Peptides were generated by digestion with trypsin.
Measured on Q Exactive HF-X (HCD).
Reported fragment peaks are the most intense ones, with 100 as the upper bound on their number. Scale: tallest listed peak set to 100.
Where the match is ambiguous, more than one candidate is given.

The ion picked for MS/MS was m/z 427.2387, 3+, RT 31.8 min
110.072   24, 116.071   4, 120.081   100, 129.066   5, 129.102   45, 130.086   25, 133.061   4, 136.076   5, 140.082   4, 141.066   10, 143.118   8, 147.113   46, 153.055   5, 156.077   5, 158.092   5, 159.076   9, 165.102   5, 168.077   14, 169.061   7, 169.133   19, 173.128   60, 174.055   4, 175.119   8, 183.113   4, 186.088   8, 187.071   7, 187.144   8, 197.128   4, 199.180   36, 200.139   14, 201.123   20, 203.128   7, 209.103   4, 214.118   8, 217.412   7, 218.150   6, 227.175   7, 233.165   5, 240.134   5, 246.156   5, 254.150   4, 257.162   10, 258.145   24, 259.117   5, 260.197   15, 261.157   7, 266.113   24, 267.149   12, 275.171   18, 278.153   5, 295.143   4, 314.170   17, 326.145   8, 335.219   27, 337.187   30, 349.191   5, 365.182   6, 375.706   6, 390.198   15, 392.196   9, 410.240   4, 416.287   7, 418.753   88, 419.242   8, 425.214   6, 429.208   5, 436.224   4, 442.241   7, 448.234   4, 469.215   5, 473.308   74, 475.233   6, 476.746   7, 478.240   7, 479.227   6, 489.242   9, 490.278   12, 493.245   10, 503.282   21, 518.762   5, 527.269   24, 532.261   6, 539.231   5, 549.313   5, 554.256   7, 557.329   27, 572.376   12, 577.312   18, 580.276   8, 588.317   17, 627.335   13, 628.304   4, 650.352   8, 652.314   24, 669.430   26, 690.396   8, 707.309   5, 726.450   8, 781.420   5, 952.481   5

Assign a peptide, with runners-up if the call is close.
{"LLTGNSHPELAK": "99%"}

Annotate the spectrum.
mz,ion
147.113,y1
218.150,y2
557.329,y5
781.420,y7
448.234,y8 2+
952.481,y9
476.746,y9 2+
527.269,y10 2+
227.175,b2
129.102,y1-H2O
130.086,y1-NH3
200.139,y2-H2O
201.123,y2-NH3
199.180,a2
110.072,immonium H
Likely co-fragmented peptide: STHVEFSGSAMK (3+), giving y2 278.153, b3 326.145, y3 349.191, b4 425.214, y4 436.224, y5 493.245, b5 554.256, y6 580.276